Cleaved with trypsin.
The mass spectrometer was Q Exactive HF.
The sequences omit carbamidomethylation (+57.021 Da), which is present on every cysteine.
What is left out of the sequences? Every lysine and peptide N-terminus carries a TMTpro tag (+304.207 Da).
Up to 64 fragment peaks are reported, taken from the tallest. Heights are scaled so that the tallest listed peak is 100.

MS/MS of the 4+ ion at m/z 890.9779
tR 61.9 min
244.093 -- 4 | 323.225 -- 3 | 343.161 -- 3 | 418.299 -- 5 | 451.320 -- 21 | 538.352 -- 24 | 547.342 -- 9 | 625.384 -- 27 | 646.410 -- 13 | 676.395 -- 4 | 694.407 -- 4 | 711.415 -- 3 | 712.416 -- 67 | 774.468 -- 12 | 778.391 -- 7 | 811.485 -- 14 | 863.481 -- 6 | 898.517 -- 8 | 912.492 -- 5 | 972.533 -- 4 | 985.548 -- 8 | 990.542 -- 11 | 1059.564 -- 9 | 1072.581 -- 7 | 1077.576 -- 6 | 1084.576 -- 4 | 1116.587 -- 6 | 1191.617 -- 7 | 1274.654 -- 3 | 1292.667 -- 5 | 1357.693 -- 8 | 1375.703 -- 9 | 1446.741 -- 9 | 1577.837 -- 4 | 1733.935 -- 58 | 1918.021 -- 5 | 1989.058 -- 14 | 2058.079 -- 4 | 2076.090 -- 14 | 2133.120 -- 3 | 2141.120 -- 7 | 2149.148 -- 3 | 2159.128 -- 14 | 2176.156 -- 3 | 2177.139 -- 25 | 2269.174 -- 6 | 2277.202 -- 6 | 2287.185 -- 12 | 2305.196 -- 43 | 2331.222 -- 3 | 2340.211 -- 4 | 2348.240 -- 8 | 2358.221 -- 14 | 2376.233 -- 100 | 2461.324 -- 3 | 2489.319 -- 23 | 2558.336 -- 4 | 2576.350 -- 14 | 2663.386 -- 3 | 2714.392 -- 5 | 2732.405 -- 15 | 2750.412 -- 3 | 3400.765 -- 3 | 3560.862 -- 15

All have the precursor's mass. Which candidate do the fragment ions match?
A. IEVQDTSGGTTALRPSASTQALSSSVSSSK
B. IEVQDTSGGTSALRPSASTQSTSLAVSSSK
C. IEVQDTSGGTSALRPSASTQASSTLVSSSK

Answer: A, IEVQDTSGGTTALRPSASTQALSSSVSSSK. b and y ions matched to peaks: 29 for A, 15 for B and 15 for C.

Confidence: confident, 99%
What each peak is: [(451.320, "y1"), (538.352, "y2"), (625.384, "y3"), (712.416, "y4"), (811.485, "y5"), (898.517, "y6"), (985.548, "y7"), (1072.581, "y8"), (418.299, "b1"), (547.342, "b2"), (646.410, "b3"), (774.468, "b4"), (990.542, "b6"), (1077.576, "b7"), (1191.617, "b9"), (1292.667, "b10"), (1577.837, "b13"), (1733.935, "b14"), (1918.021, "b16"), (1989.058, "b17"), (2076.090, "b18"), (2177.139, "b19"), (2305.196, "b20"), (2376.233, "b21"), (2489.319, "b22"), (2576.350, "b23"), (2663.386, "b24"), (2750.412, "b25"), (1375.703, "b25++"), (694.407, "y4-H2O"), (972.533, "b6-H2O"), (1059.564, "b7-H2O"), (1116.587, "b8-H2O"), (1274.654, "b10-H2O"), (1446.741, "b12-H2O"), (2058.079, "b18-H2O"), (2159.128, "b19-H2O"), (2287.185, "b20-H2O"), (2358.221, "b21-H2O"), (2558.336, "b23-H2O"), (2732.405, "b25-H2O"), (2149.148, "a19"), (2277.202, "a20"), (2348.240, "a21"), (2461.324, "a22"), (244.093, "internal-QD"), (343.161, "internal-VQD")]